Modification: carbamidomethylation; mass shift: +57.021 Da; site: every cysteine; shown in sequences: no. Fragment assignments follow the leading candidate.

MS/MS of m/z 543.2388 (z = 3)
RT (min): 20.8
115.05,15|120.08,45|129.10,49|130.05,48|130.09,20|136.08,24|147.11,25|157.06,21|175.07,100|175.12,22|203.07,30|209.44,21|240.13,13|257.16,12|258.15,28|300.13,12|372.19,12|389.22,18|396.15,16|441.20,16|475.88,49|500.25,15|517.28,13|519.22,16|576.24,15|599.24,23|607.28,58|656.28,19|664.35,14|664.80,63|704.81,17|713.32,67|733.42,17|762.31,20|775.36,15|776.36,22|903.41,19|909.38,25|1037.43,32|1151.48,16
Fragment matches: y(1) +K (147.11); y(3) +NQ (389.22); y(4) +Q (517.28); y(5) +F (664.35); y(9)^2 (607.28); y(10)^2 +D (664.80); y(11)^2 +P (713.32); y(11)^3 (475.88); b(2) +DS (203.07); y(1)-H2O (129.10); y(1)-NH3 (130.09); y(2)-H2O (257.16); y(2)-NH3 (258.15); y(3)-NH3 (372.19); y(4)-NH3 (500.25); y(10)-NH3^2 (656.28); y(11)-NH3^2 (704.81); a(2) (175.07); int. PDDRD (599.24); imm F (120.08); imm Y (136.08)
Peptide matches:
1) DSPDDRDYFQNQK (prob. 99%)
Modifications: none
Chemical formula: C68H98N20O27
Error: +2.2 ppm
Intensity explained: 65%
Bond coverage: 7 of 12

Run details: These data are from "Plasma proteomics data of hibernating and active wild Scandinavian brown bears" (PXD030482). Sample source (organism): Ursus arctos arctos. The sample: material: blood plasma (EDTA); extract: 50K MWCO filter permeate. The protein sample was treated with trypsin for digestion. Measured on Q Exactive HF (HCD).